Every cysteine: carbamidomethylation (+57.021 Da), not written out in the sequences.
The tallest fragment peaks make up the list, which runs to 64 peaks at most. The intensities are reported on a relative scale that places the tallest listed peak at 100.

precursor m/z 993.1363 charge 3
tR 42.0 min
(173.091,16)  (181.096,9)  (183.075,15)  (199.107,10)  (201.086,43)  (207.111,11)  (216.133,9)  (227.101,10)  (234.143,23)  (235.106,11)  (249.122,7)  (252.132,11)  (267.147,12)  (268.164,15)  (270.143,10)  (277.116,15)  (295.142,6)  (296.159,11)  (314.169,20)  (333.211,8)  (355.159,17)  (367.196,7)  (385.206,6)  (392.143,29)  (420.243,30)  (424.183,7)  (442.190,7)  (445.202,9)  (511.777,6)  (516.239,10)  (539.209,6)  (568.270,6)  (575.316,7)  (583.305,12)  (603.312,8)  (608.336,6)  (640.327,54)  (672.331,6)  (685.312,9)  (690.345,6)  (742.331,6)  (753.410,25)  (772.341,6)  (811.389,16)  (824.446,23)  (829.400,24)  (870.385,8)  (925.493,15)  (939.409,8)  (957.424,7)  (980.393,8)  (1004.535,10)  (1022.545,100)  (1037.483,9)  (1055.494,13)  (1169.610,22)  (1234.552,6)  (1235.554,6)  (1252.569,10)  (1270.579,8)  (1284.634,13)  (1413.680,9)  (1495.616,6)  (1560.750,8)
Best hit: EAIANSKDPEQSFFEDFPTALGYSVSK, probability 99%
Mods: none; Calculated mass: 2976.4029 Da; Explained intensity: 86%; Bond coverage: 19 of 26
Annotated peaks: [(173.091, "a2"), (181.096, "internal PT-H2O"), (183.075, "b2-H2O"), (199.107, "internal PT"), (201.086, "b2"), (207.111, "internal SF-CO"), (216.133, "y2-H2O"), (227.101, "internal PE"), (234.143, "y2"), (235.106, "internal SF"), (249.122, "internal FE-CO"), (252.132, "internal PTA-H2O"), (267.147, "internal FF-CO"), (270.143, "internal PTA"), (277.116, "internal FE"), (295.142, "internal FF"), (296.159, "b3-H2O"), (314.169, "b3"), (333.211, "y3"), (355.159, "internal PEQ"), (367.196, "b4-H2O"), (385.206, "b4"), (392.143, "internal FED"), (420.243, "y4"), (424.183, "internal FFE"), (442.190, "internal PEQS"), (445.202, "internal NSKD"), (511.777, "y10++"), (539.209, "internal FFED"), (568.270, "b6-H2O"), (583.305, "y5"), (603.312, "internal PTALGY"), (640.327, "y6"), (753.410, "y7"), (811.389, "b8-H2O"), (824.446, "y8"), (829.400, "b8"), (925.493, "y9"), (1004.535, "y10-H2O"), (1022.545, "y10"), (1037.483, "b10-H2O"), (1055.494, "b10"), (1169.610, "y11"), (1252.569, "b12-H2O"), (1270.579, "b12"), (1284.634, "y12"), (1413.680, "y13"), (1560.750, "y14")]

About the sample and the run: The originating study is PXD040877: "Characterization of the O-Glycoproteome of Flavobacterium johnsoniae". The sample comes from Flavobacterium johnsoniae UW101. The sample: strain: UW101; material: soluble fraction; extract: SDS-PAGE gel bands, trypsin digest. Digest: trypsin. The instrument was Orbitrap Fusion Lumos.